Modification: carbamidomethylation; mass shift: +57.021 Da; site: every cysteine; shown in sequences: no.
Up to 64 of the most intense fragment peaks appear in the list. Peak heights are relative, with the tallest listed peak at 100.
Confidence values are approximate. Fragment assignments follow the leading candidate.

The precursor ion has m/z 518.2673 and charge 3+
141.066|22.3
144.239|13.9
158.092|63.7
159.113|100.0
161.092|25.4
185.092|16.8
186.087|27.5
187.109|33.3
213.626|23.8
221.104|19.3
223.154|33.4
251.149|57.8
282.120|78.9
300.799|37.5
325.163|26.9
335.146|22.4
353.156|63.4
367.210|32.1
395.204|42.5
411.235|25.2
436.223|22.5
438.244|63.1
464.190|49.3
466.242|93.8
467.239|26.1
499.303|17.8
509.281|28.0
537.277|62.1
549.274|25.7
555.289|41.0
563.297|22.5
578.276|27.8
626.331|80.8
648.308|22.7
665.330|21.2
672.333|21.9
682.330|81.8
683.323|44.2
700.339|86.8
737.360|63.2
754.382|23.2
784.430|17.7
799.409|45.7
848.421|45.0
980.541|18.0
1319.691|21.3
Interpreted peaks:
161.092: y(2)
411.235: y(4)
555.289: y(6)
626.331: y(7)
754.382: y(8)
186.087: b(2)
537.277: b(5)
700.339: b(6)
799.409: b(7)
737.360: y(8)-NH3
682.330: b(6)-H2O
158.092: a(2)
509.281: a(5)
282.120: internal-GSH
353.156: internal-AGSH
395.204: internal-GSHI
Leading candidate: NAIHTYVQAGSHIAA (99%)
Molecular formula: C68H105N21O21; Calculated mass: 1551.7794 Da; Precursor mass error: +0.4 ppm; Matched intensity: 46%; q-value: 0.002; Peptide ends: one end was not made by the enzyme; Residues the ladder does not order: N1-A2, I3-T5, G10-S11, H12-I13

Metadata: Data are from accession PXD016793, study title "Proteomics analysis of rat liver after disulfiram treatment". The material is from Rattus norvegicus. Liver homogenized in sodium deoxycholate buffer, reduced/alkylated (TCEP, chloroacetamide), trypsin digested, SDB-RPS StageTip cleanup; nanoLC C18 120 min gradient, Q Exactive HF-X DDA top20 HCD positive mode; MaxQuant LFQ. Recorded for this sample: strain: Sprague-Dawley; material: liver; treatment: disulfiram; dose: 100 mg/kg body weight; medium: standard diet; time: 12 weeks. The protein sample was treated with trypsin for digestion. Ions fragmented via HCD.